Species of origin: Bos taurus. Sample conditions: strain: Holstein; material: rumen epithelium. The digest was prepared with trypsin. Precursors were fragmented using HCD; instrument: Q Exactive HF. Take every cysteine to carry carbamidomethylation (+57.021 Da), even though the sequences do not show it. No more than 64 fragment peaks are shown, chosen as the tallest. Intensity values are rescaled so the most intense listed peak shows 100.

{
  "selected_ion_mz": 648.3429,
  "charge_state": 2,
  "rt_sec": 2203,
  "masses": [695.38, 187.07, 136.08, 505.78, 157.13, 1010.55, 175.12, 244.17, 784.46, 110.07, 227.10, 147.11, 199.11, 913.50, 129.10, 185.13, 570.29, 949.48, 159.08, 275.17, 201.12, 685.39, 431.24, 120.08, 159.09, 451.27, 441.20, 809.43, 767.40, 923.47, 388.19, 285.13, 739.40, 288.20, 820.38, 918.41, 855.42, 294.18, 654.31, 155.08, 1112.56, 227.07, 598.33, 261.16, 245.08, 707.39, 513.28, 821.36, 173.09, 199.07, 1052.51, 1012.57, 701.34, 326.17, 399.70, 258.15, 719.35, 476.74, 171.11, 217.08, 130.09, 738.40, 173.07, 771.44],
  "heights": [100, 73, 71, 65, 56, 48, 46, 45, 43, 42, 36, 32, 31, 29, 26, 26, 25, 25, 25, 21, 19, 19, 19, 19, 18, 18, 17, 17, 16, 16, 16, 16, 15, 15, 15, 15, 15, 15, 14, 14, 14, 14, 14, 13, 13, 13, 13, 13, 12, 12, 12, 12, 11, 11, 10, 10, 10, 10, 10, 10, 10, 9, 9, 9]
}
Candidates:
* GEVPEVDVNLPK	near certain
Modifications: none; Molecular formula: C57H94N14O20; Monoisotopic mass: 1294.6769 Da; Precursor error: -4.3 ppm; Matched intensity: 32%; Bond coverage: 7 of 11; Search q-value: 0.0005; Protein: AHNAK nucleoprotein (AHNAK, A0A3Q1NE82); Protein's organism: Bos taurus; Measured neutral mass: 1294.671 Da
Fragment matches:
  147.11 y(1)
  244.17 y(2)
  685.39 y(6)
  784.46 y(7)
  913.50 y(8)
  1010.55 y(9)
  505.78 y(9)²⁺
  187.07 b(2)
  129.10 y(1)-H2O
  130.09 y(1)-NH3
  159.08 a(2)
  258.15 a(3)
  326.17 internal-EVP
  441.20 internal-PEVD
  654.31 internal-PEVDVN